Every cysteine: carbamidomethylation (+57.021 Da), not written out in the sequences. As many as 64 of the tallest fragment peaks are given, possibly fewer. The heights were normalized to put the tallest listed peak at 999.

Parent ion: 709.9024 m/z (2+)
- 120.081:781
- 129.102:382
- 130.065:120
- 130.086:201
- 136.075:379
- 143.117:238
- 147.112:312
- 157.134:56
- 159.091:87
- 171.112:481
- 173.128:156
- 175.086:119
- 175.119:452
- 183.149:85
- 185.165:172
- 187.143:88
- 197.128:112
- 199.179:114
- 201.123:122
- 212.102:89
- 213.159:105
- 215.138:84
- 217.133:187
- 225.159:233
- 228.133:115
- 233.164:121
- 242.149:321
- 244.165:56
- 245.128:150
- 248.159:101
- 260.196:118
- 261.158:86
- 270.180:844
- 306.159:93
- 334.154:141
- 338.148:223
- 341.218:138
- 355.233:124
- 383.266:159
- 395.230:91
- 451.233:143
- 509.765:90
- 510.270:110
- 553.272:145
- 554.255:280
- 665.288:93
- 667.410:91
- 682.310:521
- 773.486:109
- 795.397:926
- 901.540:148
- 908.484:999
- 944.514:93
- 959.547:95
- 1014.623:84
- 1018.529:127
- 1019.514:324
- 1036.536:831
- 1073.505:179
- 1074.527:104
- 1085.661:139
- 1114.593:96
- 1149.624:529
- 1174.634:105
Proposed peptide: GLVLQLIQSYQ[+0.9840]R (favoured, 80%); else GLVLQLIQ[+0.9840]SYQR (outside chance, 20%)
Same sequence; the site is what is uncertain.
Source protein: Sentrin-specific protease 3 (SENP3, Q9H4L4)
Position in protein: 358-369
Measured neutral mass: 1417.790 Da
Ion assignments, taking the likeliest candidate:
908.484	y7
795.397	y6
270.180	b3
1036.536	y8
1149.624	y9
682.310	y5
171.112	b2
175.119	y1
136.075	immonium Y
1019.514	y8-NH3
242.149	internal-LQ
554.255	y4
143.117	a2
185.165	internal-LV-CO
383.266	b4
341.218	internal-VLQ
1018.529	y8-H2O
355.233	internal-LQL
510.270	y8-H2O 2+ 13C
213.159	internal-LV
665.288	y5-NH3
509.765	y8-H2O 2+

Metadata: The sample was sourced from Homo sapiens. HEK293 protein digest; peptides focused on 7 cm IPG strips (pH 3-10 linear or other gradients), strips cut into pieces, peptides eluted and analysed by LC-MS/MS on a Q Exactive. Sample details: run type: fraction series; strain: HEK293; material: cells; dose: 1 mg peptide; fraction: 06. Cleavage enzyme: trypsin. Fragment ions were generated by HCD.